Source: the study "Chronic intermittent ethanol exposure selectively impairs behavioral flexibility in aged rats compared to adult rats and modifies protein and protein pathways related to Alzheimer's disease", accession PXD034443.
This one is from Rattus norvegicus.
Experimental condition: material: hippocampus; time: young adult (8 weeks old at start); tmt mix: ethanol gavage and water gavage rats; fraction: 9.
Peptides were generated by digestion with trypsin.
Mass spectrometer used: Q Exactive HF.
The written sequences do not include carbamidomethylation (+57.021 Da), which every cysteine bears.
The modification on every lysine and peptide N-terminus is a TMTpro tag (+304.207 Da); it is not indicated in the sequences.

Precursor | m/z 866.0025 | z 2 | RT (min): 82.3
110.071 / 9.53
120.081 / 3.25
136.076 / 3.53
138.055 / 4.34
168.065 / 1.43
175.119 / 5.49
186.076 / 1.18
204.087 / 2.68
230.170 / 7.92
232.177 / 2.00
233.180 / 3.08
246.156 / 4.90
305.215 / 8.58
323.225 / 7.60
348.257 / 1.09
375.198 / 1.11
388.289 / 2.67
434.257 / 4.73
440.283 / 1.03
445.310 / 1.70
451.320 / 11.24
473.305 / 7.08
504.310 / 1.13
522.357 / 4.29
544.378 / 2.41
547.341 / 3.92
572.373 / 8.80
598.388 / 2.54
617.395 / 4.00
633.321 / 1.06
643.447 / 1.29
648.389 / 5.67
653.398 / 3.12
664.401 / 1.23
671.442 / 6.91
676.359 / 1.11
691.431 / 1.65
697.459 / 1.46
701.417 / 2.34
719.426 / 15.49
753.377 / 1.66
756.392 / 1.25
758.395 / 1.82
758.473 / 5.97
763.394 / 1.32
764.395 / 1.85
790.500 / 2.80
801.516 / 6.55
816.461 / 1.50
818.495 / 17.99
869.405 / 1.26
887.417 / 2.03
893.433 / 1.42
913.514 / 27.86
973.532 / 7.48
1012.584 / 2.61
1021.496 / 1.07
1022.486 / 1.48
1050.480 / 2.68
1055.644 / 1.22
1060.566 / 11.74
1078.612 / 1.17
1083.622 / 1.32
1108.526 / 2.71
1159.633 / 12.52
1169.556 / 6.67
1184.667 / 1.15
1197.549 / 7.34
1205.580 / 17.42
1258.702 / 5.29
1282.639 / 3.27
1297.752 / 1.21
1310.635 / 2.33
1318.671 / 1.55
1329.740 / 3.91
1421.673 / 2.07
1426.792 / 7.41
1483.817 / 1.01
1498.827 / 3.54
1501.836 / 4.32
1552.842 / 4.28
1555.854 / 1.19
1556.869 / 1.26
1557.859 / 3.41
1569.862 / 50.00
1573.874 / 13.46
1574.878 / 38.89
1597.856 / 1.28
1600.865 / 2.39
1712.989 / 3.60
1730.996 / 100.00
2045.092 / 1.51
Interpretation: ELTAVPYMAK (almost certain, 99%)
Modifications: only the fixed ones; Molecular formula: C67[13C]14H133N13[15N]4O21S; Theoretical neutral mass: 1729.9934 Da; Precursor error: -1.7 ppm; Share of listed intensity explained: 39%; Cleavages seen: 9 of 9; Organism: Rattus norvegicus; Order taken from the database: none
Marked peaks:
451.32,y1
522.36,y2
653.40,y3
816.46,y4
913.51,y5
1012.58,y6
1083.62,y7
1184.67,y8
1297.75,y9
434.26,b1
547.34,b2
648.39,b3
719.43,b4
818.50,b5
1078.61,b7
701.42,b4-18
691.43,a4
790.50,a5
1731.00,parent
136.08,Y immonium
305.22,cleaved tag